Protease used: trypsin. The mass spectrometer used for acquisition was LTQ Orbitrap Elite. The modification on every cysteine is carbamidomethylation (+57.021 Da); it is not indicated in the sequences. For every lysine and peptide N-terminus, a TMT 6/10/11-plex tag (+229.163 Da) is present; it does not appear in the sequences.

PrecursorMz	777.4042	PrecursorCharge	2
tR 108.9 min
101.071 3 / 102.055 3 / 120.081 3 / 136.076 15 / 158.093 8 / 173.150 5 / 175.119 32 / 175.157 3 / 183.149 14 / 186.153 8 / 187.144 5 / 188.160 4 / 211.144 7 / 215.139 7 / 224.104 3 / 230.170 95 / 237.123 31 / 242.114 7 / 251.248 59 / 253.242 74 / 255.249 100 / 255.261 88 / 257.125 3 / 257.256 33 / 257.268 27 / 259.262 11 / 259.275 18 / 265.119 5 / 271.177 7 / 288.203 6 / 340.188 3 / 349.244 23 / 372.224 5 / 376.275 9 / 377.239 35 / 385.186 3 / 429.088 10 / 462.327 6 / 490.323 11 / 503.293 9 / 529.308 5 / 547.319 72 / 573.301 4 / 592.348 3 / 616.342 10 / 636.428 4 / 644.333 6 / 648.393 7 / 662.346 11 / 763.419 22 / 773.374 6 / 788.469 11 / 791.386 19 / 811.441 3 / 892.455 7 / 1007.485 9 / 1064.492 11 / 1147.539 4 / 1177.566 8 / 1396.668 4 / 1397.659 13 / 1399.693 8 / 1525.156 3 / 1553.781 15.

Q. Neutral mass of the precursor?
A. 1552.794 Da, obtained as 2 × (m/z − 1.00728).

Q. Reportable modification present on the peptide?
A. Yes, the peptide bears deamidation on N7.

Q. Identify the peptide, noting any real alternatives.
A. FIGTDEN[Deamidated]GTTLR
Est. probability: 99%

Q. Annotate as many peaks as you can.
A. whole tag (230.17); y5+ (547.32); b1+ (377.24); y1+ (175.12); a1+ (349.24); b5+ (763.42); y7+ (791.39); y6+ (662.35); b2+ (490.32); b7+ (1007.49); y1-NH3+ (158.09); y11+ (1177.57); b6+ (892.46); b4+ (648.39); y2-NH3+ (271.18); y6-H2O+ (644.33); y2+ (288.20); a2+ (462.33); y7-H2O+ (773.37); y5-H2O+ (529.31); y3-NH3+ (372.22); b9-H2O+ (1147.54); imm F (120.08); imm E (102.06)

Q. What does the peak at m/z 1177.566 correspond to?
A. Assignment for m/z 1177.566: y11+, i.e. the last 11 residues (IGTDENGTTLR), charge 1+.

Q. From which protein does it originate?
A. Si:dkey-10o6.2 (A0A3Q2D302), residues 165 to 176.

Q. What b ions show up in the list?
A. b1, b2, b4, b5, b6 and b7.

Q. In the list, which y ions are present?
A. y1, y2, y5, y6, y7 and y11.